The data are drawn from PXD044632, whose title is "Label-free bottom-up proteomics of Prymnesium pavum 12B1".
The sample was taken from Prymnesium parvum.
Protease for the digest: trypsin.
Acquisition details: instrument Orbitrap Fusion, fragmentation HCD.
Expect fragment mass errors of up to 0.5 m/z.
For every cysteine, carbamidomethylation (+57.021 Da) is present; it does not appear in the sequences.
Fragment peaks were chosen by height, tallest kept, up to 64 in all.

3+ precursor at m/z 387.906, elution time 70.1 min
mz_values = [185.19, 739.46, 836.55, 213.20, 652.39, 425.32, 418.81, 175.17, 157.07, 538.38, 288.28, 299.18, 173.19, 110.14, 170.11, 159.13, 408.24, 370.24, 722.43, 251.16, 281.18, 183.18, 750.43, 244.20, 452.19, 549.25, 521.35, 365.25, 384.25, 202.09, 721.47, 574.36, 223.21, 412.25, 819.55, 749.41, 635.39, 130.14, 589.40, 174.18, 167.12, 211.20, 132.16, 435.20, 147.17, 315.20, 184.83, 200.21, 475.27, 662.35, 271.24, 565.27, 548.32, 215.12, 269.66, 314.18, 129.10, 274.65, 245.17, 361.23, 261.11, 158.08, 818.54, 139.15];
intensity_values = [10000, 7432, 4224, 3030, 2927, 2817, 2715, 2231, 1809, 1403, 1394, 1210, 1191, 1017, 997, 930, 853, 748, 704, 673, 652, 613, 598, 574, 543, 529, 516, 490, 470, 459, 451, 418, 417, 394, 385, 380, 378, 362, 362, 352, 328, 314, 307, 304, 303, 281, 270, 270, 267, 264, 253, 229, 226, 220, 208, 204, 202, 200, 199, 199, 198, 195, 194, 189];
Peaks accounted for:
- y3, 425.32
- y4, 538.38
- y5, 635.39
- y6, 722.43
- y8^2, 475.27
- b2, 213.20
- y3-17, 408.24
- a2, 185.19
- y2^2 or b3^2, 157.07
- imm(H), 110.14
Candidate sequences:
#1 LVVQSPLLRH, probability 0.80
Observed mass: 1160.696 Da